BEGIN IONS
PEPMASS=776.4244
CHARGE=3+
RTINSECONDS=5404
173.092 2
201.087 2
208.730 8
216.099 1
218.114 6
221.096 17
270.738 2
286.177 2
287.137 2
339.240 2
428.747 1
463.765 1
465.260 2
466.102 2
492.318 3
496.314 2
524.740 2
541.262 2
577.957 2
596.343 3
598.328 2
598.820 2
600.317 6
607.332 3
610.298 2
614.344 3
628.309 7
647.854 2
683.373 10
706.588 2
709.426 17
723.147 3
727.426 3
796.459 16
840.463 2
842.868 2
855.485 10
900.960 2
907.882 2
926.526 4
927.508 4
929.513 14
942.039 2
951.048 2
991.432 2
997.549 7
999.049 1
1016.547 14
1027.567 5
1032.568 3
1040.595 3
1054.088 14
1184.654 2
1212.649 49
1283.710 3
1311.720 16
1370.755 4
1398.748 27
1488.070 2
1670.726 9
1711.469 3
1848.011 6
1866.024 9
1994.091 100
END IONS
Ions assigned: 173.092 -> int. AT, 216.099 -> int. TN, 221.096 -> y2, 287.137 -> int. ATN, 339.240 -> int. PLK, 463.765 -> b8^2, 465.260 -> y8^2, 596.343 -> int. PLKEQ, 614.344 -> b5, 647.854 -> b12-NH3^2, 709.426 -> int. PLKEQI, 727.426 -> b6, 855.485 -> b7, 926.526 -> b8, 929.513 -> y8, 997.549 -> b18^2, 1016.547 -> y9, 1027.567 -> b9, 1054.088 -> b19^2, 1184.654 -> a11, 1212.649 -> b11, 1311.720 -> b12, 1370.755 -> a13, 1398.748 -> b13, 1848.011 -> b17-H2O, 1866.024 -> b17, 1994.091 -> b18
Best hit: LRTWGLQATNAVSPLKEQIMA (very high, 99%)
Modified residues: none
Monoisotopic mass: 2326.2467 Da
Mass error: +2.0 ppm
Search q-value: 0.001
From protein: Ubiquinone biosynthesis monooxygenase COQ6, mitochondrial (COQ6, Q9Y2Z9)
Position in protein: 444-464
Protein's organism: Homo sapiens
Residues whose order the peaks leave open: L1-G5, N10-A11, P14-E17, M20-A21

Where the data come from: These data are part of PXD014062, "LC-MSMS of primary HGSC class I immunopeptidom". Sample origin: Homo sapiens. Sample conditions: material: ovarian tumor tissue; clinical group: high-grade serous ovarian carcinoma; extract: MHC class I immunoprecipitated peptides (W6/32). No digest: the peptides were measured without adding a protease. Spectra from Q Exactive HF.